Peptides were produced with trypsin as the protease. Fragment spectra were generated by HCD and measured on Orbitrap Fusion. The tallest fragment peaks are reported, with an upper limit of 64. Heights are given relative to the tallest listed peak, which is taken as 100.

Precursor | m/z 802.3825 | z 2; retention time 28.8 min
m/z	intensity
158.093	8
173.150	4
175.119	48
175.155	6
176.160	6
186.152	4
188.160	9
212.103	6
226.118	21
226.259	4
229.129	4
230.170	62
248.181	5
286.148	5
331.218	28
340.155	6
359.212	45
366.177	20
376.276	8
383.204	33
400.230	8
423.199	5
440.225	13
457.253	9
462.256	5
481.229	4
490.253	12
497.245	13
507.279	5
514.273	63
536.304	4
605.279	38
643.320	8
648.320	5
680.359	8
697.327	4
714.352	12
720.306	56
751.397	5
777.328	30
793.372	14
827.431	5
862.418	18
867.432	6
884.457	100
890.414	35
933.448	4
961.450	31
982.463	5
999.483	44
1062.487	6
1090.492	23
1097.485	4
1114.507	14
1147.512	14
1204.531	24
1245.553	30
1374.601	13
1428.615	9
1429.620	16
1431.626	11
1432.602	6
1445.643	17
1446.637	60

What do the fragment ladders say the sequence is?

A precursor at m/z 802.3825 with charge 2+ means a neutral mass of 1602.750 Da.

y-ion ladder, read starting at the C-terminus, from H2O plus a proton (19.018):
y1 175.119: +156.101 = R
y3 400.230: +225.111 = possibly P + Q (order not shown)
y4 457.253: +57.023 = G
y5 514.273: +57.020 = G
y6 643.320: +129.047 = E
y7 714.352: +71.032 = A
y8 827.431: +113.079 = L/I
y9 884.457: +57.026 = G
y10 999.483: +115.026 = D
y11 1114.507: +115.024 = D
y12 1245.553: +131.046 = M
Step from the last y ion to MH+: 358.20 = E with the terminal +229.16

Beginning at a proton (1.007), read the b ions from the N-terminus:
b1 359.212: +358.205 = E with the terminal +229.16
b2 490.253: +131.041 = M
b3 605.279: +115.026 = D
b4 720.306: +115.027 = D
b5 777.328: +57.022 = G
b6 890.414: +113.086 = L/I
b7 961.450: +71.036 = A
b8 1090.492: +129.042 = E
b9 1147.512: +57.020 = G
b10 1204.531: +57.019 = G
Last b ion to whole peptide (MH+, less water): 381.22 = an open gap

Reading, N- to C-terminus: [TMT6plex]-EMDDGLAEGG[gap 225.111]R (unresolved stretches are given as masses). Each L may be isoleucine.

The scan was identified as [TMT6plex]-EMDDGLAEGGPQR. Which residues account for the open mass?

Gap 225.111 -> PQ (225.111)
The peptide's calculated mass is 1602.751 Da.

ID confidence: firm, 99%
Peak assignments: y_9 at 884.457, y_5 at 514.273, tag ion at 230.170, b_4 at 720.306, y_1 at 175.119, b_1 at 359.212, y_10 at 999.483, b_3 at 605.279, b_6 at 890.414, y_3-17 at 383.204, b_7 at 961.450, y_12 at 1245.553, b_5 at 777.328, a_1 at 331.218, b_10 at 1204.531, b_8 at 1090.492, internal PQ at 226.118, a_6 at 862.418, b_9 at 1147.512, y_11 at 1114.507, precursor-18(2+) at 793.372, y_5-17 at 497.245, y_4-17 at 440.225, b_2 at 490.253, y_7 at 714.352, y_4 at 457.253, y_1-17 at 158.093, y_6 at 643.320, y_3 at 400.230, internal GGP at 212.103, y_9-17 at 867.432, y_2-17 at 286.148, a_2 at 462.256, y_10-17 at 982.463, y_8 at 827.431, y_7-17 at 697.327, y_11-17 at 1097.485, a_7 at 933.448